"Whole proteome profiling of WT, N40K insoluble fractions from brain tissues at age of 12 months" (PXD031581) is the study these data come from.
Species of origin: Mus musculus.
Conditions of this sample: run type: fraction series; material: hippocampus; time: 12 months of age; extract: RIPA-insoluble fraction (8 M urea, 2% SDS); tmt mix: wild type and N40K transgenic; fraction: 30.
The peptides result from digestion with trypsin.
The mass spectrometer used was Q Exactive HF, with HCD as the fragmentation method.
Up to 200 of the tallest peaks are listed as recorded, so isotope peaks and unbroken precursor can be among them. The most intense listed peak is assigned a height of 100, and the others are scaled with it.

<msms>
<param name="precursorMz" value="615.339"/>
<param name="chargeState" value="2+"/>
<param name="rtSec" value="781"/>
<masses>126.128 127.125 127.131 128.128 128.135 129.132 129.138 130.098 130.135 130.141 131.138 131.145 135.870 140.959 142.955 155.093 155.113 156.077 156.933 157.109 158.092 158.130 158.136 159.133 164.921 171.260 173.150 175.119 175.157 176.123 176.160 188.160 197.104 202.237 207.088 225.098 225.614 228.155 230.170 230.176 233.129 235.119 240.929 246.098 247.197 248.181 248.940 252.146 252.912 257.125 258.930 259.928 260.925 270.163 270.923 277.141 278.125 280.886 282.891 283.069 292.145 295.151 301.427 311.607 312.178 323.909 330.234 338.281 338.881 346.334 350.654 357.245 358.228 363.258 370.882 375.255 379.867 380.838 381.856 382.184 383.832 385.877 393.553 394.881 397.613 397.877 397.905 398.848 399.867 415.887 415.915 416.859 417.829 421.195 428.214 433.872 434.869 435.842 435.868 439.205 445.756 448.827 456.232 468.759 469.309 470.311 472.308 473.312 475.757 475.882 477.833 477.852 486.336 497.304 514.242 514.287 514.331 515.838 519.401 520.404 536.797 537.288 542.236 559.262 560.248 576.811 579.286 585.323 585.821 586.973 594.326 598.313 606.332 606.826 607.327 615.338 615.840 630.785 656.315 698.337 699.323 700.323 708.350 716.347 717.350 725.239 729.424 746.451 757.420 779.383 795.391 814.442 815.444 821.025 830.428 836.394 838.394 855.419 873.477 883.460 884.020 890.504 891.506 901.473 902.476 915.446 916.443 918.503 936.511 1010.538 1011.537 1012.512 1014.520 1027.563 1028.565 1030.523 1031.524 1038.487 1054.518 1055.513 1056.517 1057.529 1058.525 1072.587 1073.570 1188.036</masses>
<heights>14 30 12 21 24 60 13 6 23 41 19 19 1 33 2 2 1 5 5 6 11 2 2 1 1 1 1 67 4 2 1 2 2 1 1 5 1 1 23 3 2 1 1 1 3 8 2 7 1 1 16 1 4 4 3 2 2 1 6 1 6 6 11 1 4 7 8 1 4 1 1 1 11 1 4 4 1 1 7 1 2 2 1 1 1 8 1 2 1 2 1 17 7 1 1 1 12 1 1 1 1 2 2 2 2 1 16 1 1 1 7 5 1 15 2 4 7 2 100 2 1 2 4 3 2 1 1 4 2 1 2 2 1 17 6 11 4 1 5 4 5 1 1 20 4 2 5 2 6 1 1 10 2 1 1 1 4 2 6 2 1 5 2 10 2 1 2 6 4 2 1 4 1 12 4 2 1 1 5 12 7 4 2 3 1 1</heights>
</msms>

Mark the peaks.
reporter (126.128); reporter (127.125); reporter (127.131); reporter (128.128); reporter (128.135); reporter (129.132); reporter (129.138); reporter (130.135); reporter (130.141); reporter (131.138); reporter (131.145); y_1-H2O+ (157.109); y_1-NH3+ (158.092); y_1+ (175.119); y_1+ 13C (176.123); intact tag (230.170); y_2-NH3+ (295.151); y_2+ (312.178); a_1+ (330.234); b_1+ (358.228); y_3-NH3+ (382.184); y_7-NH3++ (428.214); y_4-NH3+ (439.205); y_4+ (456.232); a_2+ (486.336); b_2-NH3+ (497.304); b_2+ (514.331); int(PYGSH) (542.236); precursor-H2O++ (606.332); precursor-NH3++ (606.826); precursor-NH3++ 13C (607.327); precursor++ (615.338); precursor++ 13C (615.840); y_6-H2O+ (698.337); y_6-NH3+ (699.323); y_6-NH3+ 13C (700.323); y_6+ (716.347); y_6+ 13C (717.350); b_4-NH3+ (757.420); b_5-NH3+ (814.442); b_5-NH3+ 13C (815.444); y_7-NH3+ (855.419); a_6+ (890.504); a_6+ 13C (891.506); b_6-NH3+ (901.473); b_6-NH3+ 13C (902.476); b_6+ (918.503)

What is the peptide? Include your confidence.
(tmt)-QRPYGSHR
Chance of being right: 95%
Other possibilities: none in contention

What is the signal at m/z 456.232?
Peak m/z 456.232 -> y_4+: the last 4 residues (GSHR), charge 1+.

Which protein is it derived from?
Desmoplakin (Dsp, E9Q557), residues 1956 to 1963.

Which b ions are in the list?
b1, b2 and b6.